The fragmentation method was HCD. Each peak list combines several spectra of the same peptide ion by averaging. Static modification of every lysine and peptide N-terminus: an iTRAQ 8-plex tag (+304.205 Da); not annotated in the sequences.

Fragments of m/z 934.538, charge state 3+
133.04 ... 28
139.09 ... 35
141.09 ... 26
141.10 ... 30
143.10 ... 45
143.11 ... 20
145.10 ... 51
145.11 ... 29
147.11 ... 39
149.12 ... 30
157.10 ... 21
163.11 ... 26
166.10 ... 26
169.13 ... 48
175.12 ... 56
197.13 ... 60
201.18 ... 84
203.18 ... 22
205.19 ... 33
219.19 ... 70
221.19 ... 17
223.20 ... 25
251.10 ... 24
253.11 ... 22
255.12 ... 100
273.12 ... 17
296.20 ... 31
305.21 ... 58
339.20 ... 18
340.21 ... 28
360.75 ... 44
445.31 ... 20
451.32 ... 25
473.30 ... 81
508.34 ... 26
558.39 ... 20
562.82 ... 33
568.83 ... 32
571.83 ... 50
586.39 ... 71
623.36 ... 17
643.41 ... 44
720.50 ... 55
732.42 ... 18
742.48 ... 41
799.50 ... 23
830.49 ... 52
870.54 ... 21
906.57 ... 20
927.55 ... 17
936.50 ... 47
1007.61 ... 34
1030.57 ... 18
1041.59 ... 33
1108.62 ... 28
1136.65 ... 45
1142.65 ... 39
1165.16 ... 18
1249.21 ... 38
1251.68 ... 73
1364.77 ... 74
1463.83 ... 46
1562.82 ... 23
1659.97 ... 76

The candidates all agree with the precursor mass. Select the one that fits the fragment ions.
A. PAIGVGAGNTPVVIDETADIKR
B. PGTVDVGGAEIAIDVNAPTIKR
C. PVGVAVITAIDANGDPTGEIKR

Which one? A, PAIGVGAGNTPVVIDETADIKR. Matched b and y ions stand at 25 for A, 3 for B and 5 for C.

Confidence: 99%
Ion assignments: 157.10 internal GV | 169.13 internal PV-28 | 175.12 y1 | 197.13 internal PV | 273.12 internal GNT | 296.20 internal PVV | 305.21 intact tag | 360.75 y3(2+) | 445.31 a2 | 473.30 b2 | 558.39 a3 | 568.83 y7(2+) | 586.39 b3 | 643.41 b4 | 720.50 y3 | 732.42 y10(2+) | 742.48 b5 | 799.50 b6 | 830.49 y12(2+) | 870.54 b7 | 906.57 y5 | 927.55 b8 | 1007.61 y6 | 1030.57 y17(2+) | 1041.59 b9 | 1108.62 y19(2+) | 1136.65 y7 | 1142.65 b10 | 1165.16 y20(2+) | 1251.68 y8 | 1364.77 y9 | 1463.83 y10 | 1659.97 y12